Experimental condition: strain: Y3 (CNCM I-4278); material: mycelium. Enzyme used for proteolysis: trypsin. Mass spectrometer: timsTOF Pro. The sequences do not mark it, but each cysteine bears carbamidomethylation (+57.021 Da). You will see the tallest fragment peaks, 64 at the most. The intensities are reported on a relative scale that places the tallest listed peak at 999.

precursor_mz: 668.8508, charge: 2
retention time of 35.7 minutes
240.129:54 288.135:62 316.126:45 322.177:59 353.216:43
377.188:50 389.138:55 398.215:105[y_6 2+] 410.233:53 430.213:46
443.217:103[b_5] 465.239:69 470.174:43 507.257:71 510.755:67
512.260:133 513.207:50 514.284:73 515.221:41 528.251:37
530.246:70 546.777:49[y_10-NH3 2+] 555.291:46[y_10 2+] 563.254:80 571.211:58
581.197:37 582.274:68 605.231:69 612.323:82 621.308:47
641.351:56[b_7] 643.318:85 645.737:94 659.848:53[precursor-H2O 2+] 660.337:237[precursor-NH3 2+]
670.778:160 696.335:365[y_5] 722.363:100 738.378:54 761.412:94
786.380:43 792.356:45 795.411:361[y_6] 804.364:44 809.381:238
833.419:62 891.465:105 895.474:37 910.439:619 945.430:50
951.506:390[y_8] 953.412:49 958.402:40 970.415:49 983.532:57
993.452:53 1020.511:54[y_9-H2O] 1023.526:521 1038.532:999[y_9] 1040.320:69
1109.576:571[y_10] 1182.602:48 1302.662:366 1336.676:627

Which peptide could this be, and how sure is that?
NLASGVVTSWFR, 99%

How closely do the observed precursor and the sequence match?
The theoretical m/z is 668.8540, which gives an error of -4.8 ppm.

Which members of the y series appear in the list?
y5, y6, y8, y9 and y10.

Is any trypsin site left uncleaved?
Missed sites: 0.